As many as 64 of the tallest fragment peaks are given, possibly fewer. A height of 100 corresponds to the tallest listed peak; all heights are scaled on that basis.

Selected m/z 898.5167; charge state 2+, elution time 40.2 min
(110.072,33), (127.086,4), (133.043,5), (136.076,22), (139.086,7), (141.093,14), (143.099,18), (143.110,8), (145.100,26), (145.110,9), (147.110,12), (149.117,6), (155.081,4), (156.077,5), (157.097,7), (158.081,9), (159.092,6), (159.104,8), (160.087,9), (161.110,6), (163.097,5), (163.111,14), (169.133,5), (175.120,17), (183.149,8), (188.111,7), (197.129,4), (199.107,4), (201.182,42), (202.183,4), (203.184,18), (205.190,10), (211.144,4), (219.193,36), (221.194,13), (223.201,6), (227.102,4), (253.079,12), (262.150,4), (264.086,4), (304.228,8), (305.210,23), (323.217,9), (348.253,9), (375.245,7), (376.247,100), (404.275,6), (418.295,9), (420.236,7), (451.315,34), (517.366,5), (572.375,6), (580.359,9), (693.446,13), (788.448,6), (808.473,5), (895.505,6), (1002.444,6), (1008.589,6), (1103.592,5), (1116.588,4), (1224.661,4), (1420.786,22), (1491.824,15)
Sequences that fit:
- (+304.21)-APVTDLSDLEK(+304.21) | 0.99
Modifications: an iTRAQ 8-plex tag on the N-terminus and an iTRAQ 8-plex tag on K11 | Elemental formula: C65[13C]14H134N18[15N]2O26 | Precursor mass error: -0.0 ppm | Share of listed intensity explained: 30% | Cleavages seen: 8 of 10 | Source protein: coproporphyrinogen oxidase (C7M84_019242, A0A3R7QBY4) | Location: 68-78 | Taxon: Penaeus vannamei | Observed mass: 1795.019 Da | Specificity: one end was not made by the enzyme
Explained peaks:
  451.315 y1
  580.359 y2
  693.446 y3
  808.473 y4
  895.505 y5
  1008.589 y6
  1224.661 y8
  1420.786 y10
  376.247 b1
  572.375 b3
  788.448 b5
  1103.592 b8
  348.253 a1

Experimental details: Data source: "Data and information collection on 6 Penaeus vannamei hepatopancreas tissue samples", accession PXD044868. The analysed material came from Penaeus vannamei. Sample details: material: hepatopancreas; treatment: white spot syndrome virus infection; time: 12 h post infection. Protein digestion was performed with trypsin. Measurements were performed with Q Exactive HF as the instrument.